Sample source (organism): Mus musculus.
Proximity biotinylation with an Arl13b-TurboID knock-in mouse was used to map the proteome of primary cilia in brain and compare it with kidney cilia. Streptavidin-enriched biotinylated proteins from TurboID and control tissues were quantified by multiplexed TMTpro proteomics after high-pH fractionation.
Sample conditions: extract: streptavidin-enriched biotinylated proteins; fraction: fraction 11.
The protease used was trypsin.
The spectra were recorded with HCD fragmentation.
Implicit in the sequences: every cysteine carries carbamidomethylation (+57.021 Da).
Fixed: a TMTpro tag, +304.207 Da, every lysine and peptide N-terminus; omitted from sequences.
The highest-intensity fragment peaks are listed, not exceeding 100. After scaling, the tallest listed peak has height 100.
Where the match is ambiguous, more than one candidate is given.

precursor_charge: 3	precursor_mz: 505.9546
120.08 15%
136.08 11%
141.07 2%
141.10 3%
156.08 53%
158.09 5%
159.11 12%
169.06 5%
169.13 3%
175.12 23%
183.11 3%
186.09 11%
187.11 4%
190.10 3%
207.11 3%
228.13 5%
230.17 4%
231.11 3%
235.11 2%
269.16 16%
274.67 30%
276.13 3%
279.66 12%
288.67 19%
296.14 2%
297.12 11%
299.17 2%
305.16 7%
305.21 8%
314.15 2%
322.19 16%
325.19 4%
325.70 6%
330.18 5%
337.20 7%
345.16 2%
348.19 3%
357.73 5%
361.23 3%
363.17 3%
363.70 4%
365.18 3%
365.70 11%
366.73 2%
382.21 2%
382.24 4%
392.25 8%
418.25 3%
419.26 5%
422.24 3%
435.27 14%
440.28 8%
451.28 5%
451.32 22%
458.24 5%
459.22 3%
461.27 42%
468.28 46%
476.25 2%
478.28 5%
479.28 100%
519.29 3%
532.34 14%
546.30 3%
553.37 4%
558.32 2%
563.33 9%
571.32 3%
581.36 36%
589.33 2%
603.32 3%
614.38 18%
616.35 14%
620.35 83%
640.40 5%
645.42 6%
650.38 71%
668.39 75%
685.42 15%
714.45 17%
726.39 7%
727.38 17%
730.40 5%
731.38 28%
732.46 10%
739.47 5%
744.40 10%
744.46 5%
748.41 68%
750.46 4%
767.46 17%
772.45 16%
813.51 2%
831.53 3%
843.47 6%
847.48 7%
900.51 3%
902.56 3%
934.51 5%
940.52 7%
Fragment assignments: y1 +H = 156.08; y2 +L = 269.16; y3 +L = 382.24; y5 +FS = 616.35; y6 +Q = 744.40; y7 +V = 843.47; y7²⁺ = 422.24; y8 +P = 940.52; y9²⁺ +P = 519.29; b1 +S = 392.25; b2 +S = 479.28; b5 +PPV = 772.45; b6 +Q = 900.51; y6-H2O = 726.39; y6-NH3 = 727.38; y6-H2O²⁺ = 363.70; b2-H2O = 461.27; b3-H2O = 558.32; a2 = 451.28; a5 = 744.46; int(PVQ) = 325.19; int(FSL-H2O) = 330.18; int(QFS-H2O) = 345.16; int(FSL) = 348.19; int(QFS) = 363.17; int(QFSL) = 476.25; imm. F = 120.08; cleaved tag = 305.21
Candidates:
1. SSPPVQFSLLH	99%
Mods: only the fixed ones | Chemical formula: C64[13C]7H111N15[15N]2O19 | Calculated monoisotopic mass: 1514.8418 Da | Precursor error: +0.1 ppm | Bonds covered: 9 of 10 | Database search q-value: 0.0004 | Measured neutral mass: 1514.842 Da | Order not fixed by the main ion series: F7-S8